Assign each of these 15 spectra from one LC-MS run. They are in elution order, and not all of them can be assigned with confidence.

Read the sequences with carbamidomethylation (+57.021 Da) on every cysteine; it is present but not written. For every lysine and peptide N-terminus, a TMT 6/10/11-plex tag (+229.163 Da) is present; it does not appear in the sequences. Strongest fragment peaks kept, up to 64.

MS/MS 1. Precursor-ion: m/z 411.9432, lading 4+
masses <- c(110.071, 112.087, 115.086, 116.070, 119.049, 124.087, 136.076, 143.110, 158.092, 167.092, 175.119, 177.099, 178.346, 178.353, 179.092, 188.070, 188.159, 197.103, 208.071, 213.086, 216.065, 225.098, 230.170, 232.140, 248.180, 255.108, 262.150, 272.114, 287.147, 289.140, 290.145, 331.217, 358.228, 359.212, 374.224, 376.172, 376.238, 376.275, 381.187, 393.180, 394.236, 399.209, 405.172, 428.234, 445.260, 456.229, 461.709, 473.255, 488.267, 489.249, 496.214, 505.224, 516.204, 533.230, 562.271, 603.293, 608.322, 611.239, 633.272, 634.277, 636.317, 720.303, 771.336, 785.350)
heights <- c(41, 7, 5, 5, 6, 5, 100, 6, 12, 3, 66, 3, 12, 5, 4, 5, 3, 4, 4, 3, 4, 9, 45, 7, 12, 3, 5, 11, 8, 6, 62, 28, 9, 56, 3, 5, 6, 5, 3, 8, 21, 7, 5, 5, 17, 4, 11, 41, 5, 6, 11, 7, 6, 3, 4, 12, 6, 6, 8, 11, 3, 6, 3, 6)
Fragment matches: nothing assigned
Leading candidate: none found

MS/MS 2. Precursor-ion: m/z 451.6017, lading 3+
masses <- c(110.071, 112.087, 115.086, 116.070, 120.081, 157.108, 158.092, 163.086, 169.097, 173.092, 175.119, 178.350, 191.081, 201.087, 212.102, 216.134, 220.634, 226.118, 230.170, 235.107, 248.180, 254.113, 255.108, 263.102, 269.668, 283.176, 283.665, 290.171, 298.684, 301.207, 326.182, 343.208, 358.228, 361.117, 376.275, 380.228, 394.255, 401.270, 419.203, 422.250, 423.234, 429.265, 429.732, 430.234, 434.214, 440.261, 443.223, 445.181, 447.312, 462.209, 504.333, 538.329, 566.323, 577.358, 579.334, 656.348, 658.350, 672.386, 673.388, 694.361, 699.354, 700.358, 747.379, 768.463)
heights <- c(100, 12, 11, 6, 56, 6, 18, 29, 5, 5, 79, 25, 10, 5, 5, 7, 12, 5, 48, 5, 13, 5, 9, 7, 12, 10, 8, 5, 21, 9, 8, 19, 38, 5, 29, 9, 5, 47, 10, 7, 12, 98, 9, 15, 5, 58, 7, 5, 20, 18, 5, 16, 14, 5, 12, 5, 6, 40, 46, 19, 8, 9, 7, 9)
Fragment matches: nothing assigned
Leading candidate: unassigned

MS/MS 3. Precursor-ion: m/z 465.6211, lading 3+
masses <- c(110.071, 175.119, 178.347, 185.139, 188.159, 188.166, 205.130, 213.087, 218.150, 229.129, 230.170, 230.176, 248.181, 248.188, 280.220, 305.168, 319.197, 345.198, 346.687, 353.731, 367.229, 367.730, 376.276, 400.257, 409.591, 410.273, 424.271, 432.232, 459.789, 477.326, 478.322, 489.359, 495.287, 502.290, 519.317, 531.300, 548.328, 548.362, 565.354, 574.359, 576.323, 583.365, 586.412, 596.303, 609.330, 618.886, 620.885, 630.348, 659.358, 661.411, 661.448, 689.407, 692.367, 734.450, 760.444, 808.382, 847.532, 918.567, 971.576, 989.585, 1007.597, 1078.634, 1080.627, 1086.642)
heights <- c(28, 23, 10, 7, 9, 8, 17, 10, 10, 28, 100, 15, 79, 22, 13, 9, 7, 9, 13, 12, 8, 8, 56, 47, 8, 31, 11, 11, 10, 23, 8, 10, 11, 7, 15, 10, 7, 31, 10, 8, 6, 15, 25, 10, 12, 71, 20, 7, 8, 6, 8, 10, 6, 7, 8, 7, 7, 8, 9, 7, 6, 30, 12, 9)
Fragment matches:
- 376.276: y1 +K
- 489.359: y2 +I
- 586.412: y3 +P
- 367.229: b1 +H
- 495.287: b3 +GA
- 609.330: b4 +N
- 305.168: b4++
- 692.367: b5-H2O
- 346.687: b5-H2O++
- 110.071: H immonium
- 230.170: cleaved tag
Leading candidate: HGANTVPIK 90%
Modified residues: only the fixed ones
Mass error: -2.3 ppm

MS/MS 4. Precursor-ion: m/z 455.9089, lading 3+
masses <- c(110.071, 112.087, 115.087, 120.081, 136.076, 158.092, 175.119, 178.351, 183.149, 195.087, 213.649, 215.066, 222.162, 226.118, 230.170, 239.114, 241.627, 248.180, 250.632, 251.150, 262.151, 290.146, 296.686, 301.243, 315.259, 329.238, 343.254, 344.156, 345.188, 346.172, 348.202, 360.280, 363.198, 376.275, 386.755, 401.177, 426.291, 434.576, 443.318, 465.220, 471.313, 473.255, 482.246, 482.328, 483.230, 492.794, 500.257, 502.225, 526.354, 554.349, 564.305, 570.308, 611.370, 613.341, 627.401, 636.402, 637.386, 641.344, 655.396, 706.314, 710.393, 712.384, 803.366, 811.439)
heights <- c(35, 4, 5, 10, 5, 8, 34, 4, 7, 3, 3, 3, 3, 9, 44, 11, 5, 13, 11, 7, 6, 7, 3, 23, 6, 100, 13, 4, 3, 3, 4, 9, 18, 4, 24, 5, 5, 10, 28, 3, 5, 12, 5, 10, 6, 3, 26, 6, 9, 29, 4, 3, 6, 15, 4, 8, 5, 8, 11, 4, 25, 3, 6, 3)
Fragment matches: nothing assigned
Leading candidate: none found
A peptide near this m/z would explain some peaks: VPQTPLHTSR, charge 3, m/z 455.60; its peaks: y1 175.119, y2 262.151, y3 363.198, b2 426.291, y4 500.257, b3 554.349, y5 613.341, b4 655.396, y6 710.393, y7 811.439

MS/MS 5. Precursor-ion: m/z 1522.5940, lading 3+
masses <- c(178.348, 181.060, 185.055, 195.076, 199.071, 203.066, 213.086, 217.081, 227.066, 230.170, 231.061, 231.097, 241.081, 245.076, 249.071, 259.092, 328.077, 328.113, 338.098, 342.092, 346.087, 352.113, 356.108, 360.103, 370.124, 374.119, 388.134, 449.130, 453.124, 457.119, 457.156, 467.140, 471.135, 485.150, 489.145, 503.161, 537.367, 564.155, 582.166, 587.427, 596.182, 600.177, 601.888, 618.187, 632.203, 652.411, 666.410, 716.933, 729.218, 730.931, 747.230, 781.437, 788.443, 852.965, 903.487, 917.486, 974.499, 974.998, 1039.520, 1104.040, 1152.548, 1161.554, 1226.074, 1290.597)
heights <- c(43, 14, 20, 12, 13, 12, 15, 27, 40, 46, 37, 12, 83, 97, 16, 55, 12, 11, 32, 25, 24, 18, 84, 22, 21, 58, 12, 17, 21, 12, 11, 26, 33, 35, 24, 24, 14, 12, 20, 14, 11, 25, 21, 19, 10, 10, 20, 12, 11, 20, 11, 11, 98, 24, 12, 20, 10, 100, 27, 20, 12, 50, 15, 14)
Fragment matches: nothing assigned
Leading candidate: no reliable match

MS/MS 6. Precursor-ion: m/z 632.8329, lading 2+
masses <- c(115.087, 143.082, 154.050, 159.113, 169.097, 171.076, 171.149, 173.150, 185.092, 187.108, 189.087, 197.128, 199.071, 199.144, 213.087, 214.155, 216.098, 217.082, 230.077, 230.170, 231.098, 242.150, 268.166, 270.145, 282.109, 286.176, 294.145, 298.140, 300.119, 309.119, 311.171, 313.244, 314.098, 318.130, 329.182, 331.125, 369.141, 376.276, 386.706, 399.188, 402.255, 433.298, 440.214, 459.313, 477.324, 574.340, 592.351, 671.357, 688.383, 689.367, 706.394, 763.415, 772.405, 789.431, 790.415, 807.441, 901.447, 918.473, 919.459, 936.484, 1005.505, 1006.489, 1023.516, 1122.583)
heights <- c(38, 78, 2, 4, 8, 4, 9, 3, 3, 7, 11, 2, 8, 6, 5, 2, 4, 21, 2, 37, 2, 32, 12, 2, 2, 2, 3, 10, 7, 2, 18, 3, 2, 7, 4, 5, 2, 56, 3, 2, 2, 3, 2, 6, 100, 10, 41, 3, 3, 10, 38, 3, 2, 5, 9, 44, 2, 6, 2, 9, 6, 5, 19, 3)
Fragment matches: nothing assigned
Leading candidate: none found

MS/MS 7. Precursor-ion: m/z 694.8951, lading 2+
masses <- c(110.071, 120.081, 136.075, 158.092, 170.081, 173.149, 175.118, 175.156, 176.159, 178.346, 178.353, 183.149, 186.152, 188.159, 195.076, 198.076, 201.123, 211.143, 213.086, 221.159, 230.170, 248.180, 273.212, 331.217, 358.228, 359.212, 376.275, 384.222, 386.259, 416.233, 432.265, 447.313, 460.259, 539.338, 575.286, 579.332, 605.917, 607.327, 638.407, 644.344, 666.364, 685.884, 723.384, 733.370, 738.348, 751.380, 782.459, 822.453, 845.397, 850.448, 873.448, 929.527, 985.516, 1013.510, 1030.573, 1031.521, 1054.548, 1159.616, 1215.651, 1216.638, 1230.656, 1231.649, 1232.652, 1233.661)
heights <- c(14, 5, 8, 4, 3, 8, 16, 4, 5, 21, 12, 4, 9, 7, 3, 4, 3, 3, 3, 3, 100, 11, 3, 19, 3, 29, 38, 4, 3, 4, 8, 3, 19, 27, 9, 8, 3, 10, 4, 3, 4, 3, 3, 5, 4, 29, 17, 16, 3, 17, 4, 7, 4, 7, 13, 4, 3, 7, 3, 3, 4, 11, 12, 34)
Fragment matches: nothing assigned
Leading candidate: no confident match

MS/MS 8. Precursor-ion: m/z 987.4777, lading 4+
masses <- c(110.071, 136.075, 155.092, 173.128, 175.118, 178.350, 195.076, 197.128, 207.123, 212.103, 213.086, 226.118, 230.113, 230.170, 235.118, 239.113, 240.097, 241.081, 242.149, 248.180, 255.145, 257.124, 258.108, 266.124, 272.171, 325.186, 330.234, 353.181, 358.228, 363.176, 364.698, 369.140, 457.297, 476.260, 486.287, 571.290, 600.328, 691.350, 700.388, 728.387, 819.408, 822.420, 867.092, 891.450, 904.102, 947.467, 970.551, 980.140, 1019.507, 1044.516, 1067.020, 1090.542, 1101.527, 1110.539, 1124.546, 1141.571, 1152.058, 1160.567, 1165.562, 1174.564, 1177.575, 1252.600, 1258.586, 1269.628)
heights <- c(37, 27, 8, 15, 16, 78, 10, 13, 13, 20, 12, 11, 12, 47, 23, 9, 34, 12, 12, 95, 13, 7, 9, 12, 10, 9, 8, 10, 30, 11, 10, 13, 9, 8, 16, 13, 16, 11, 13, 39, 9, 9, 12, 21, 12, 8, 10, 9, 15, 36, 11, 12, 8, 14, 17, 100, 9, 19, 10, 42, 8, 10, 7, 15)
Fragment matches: nothing assigned
Leading candidate: unknown

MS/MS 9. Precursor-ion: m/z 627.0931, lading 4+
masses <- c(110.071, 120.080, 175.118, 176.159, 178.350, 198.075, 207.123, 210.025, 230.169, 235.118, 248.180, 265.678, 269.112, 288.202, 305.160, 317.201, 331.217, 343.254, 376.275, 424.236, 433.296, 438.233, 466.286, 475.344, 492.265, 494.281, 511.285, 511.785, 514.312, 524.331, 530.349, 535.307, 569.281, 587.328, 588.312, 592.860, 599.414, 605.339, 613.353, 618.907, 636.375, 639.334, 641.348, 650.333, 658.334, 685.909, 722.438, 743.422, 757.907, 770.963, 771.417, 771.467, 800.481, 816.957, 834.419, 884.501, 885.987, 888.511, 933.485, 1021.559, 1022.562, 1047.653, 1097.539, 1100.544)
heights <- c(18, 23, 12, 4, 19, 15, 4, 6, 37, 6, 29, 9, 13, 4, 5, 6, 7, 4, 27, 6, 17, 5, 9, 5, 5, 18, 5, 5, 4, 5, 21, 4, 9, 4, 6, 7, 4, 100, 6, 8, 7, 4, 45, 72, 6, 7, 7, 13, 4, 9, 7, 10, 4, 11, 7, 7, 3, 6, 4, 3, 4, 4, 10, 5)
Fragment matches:
- 376.275: y1 +K
- 433.296: y2 +G
- 530.349: y3 +P
- 265.678: y3++
- 658.334: b5
- 771.417: b6 +I
- 884.501: b7 +L
- 1021.559: b8 +H
- 511.285: b8++
- 743.422: a6
- 110.071: H immonium
- 120.080: F immonium
- 230.169: cleaved tag
- 511.785: b8++ isotope
- 1022.562: b8 isotope
Leading candidate: QDAGGILHIHQNVESFPGK 85% / anything else 15%
Modified residues: only the fixed ones
Mass error: -4.3 ppm
Protein: tRNA wybutosine-synthesizing protein 2 homolog (TRMT12, Q53H54)
Species: Homo sapiens

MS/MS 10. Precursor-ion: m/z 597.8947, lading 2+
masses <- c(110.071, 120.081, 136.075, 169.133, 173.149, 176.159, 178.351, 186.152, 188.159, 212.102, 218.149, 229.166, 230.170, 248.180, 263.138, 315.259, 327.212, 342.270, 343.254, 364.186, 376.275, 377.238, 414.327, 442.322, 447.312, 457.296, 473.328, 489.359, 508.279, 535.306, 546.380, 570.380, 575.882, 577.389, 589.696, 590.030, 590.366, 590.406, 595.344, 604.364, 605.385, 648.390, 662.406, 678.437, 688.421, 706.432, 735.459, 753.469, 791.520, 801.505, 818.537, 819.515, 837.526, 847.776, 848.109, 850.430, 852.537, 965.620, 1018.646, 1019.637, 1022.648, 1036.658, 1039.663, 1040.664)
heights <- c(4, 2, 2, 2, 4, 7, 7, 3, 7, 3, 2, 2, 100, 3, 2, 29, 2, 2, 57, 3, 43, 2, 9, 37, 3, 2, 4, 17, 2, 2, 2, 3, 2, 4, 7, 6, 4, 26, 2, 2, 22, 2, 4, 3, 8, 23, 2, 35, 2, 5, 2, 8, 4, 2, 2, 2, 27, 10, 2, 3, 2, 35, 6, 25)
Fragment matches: nothing assigned
Leading candidate: no peptide assigned

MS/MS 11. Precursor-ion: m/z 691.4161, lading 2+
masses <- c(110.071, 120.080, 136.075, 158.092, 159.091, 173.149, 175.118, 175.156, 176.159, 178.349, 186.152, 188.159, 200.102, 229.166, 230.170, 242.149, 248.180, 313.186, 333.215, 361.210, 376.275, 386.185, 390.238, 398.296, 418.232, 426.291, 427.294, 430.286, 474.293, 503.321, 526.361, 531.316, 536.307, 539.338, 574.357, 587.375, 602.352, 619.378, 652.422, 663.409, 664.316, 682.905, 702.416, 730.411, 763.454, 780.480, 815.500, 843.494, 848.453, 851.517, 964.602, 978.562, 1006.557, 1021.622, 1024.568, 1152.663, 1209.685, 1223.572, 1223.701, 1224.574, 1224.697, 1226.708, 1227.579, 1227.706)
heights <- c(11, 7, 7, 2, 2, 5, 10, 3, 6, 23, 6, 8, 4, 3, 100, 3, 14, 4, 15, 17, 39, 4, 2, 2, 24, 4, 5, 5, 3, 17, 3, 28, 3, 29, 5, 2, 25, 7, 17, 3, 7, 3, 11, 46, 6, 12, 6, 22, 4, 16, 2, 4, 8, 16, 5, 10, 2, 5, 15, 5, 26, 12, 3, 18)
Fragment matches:
- 376.275: y1 +K
- 539.338: y2 +Y
- 652.422: y3 +L
- 780.480: y4 +Q
- 1021.622: y6 +IQ
- 361.210: b1 +M
- 474.293: b2 +I
- 602.352: b3 +Q
- 730.411: b4 +Q
- 843.494: b5 +L
- 1006.557: b6 +Y
- 763.454: y4-NH3
- 333.215: a1
- 574.357: a3
- 702.416: a4
- 815.500: a5
- 978.562: a6
- 682.905: p-NH3++
- 136.075: Y immonium
- 230.170: cleaved tag
Leading candidate: MIQQLYK 15% / MIQQYLK 10% / anything else 75%
Two adjacent residues could be the other way round.

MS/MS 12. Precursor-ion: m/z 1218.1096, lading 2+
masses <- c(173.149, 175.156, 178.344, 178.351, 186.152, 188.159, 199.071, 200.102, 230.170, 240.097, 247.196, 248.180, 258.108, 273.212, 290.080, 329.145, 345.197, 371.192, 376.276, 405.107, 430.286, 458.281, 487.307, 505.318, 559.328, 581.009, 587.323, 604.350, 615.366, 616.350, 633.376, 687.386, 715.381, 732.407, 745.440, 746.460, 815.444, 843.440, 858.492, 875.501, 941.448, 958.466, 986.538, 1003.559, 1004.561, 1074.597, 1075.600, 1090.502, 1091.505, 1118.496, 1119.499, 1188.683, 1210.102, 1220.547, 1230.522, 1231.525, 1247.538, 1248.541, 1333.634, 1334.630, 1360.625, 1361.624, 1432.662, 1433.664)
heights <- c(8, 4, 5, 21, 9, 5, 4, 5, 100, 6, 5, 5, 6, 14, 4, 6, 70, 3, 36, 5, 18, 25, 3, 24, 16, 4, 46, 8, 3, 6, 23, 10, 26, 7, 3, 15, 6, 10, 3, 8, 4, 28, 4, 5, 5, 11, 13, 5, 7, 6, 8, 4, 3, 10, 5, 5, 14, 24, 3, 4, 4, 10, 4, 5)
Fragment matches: nothing assigned
Leading candidate: unassigned

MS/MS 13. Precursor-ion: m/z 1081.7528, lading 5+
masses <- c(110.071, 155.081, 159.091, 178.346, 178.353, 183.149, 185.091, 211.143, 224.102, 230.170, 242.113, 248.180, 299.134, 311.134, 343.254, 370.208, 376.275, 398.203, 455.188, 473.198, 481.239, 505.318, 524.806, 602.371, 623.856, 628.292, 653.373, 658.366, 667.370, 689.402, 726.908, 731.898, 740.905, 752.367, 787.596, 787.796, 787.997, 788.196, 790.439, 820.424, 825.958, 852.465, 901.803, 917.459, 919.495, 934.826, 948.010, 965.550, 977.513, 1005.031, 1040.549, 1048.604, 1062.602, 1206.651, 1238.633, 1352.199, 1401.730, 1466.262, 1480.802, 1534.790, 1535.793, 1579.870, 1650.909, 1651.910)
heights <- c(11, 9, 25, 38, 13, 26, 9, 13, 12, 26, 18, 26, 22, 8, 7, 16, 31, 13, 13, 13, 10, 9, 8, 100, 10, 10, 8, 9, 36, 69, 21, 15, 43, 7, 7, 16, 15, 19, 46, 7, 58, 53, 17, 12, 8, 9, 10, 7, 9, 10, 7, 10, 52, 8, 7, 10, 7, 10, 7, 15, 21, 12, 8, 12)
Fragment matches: nothing assigned
Leading candidate: no confident match

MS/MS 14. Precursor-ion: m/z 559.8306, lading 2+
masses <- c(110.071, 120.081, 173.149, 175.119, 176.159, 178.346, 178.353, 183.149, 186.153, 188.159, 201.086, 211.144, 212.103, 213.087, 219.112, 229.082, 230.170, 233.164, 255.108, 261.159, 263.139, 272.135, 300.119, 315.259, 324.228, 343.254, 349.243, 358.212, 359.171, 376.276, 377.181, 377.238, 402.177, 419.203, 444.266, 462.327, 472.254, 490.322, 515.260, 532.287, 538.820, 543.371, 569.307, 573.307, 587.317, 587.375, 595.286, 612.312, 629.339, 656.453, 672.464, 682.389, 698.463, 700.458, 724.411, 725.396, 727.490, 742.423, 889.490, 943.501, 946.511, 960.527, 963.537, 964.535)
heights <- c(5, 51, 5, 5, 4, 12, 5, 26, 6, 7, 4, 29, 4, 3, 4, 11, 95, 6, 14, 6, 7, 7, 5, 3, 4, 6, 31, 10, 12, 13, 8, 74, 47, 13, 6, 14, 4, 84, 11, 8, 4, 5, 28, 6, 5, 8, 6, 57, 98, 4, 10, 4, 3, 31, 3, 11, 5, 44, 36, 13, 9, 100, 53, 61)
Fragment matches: nothing assigned
Leading candidate: unidentified

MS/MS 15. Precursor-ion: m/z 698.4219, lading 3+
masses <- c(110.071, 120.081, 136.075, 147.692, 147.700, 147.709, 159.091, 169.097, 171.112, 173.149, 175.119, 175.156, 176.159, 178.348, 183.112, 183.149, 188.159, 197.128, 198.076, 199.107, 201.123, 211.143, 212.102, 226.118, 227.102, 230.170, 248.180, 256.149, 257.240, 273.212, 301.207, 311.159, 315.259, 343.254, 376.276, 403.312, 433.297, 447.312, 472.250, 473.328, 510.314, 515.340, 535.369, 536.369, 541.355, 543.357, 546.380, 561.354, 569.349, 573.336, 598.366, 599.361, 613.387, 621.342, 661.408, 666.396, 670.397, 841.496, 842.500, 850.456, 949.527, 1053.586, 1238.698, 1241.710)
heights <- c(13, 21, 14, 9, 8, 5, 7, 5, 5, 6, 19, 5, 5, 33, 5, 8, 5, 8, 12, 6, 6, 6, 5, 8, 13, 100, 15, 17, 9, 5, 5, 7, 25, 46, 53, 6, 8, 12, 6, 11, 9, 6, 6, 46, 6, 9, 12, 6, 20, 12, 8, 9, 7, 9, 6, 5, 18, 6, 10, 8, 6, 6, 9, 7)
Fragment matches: nothing assigned
Leading candidate: no peptide assigned

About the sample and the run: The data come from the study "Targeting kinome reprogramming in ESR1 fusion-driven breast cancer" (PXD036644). The study covers Homo sapiens and Mus musculus. Experimental condition: material: patient-derived xenograft tumor; clinical group: ER-positive breast cancer; fraction: 04. Digestion enzyme: trypsin. The mass spectrometer used was LTQ Orbitrap, with HCD as the fragmentation method.